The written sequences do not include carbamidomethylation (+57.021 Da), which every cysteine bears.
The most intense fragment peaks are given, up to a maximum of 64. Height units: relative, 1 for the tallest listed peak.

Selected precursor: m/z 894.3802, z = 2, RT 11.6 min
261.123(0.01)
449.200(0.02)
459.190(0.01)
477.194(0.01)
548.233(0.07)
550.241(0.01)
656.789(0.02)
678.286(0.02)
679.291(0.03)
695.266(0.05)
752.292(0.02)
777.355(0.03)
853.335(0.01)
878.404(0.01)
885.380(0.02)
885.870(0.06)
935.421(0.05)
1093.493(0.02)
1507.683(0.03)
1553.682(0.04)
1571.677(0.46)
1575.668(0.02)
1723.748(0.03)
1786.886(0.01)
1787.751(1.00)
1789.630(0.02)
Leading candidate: TDPYAM[Oxidation]GTGTVDECVR
ID confidence: 99%
Mods: oxidation on M6; Calculated mass: 1786.7502 Da; Error: -2.4 ppm; Backbone bonds with an ion: 9 of 15; Source protein: Phosphoribosylformylglycinamidine synthase subunit PurL (purL, B2UP02); Residues: 518-533; Observed mass: 1786.746 Da; Order taken from the database: T1-D2, P3-Y4, D12-R16
Annotated peaks: 261.123 [PY internal], 449.200 [a(4)+], 459.190 [b(4)-H2O+], 477.194 [b(4)+], 548.233 [b(5)+], 678.286 [y(5)+], 695.266 [b(6)+], 752.292 [b(7)+], 777.355 [y(6)+], 853.335 [b(8)+], 878.404 [y(7)+], 885.380 [parent-H2O++], 885.870 [parent-NH3++], 935.421 [y(8)+], 1093.493 [y(10)+], 1507.683 [y(14)-CH4SO+], 1553.682 [y(14)-H2O+], 1571.677 [y(14)+], 1787.751 [parent+]

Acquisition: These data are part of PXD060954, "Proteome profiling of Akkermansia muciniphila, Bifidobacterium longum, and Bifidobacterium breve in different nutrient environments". The origin of the sample is Akkermansia muciniphila ATCC BAA-835. Recorded for this sample: strain: ATCC BAA-835; treatment: monoculture; medium: BHI base medium; material: cell pellet; time: 24 h. The digestion used trypsin. The instrument used was timsTOF Pro.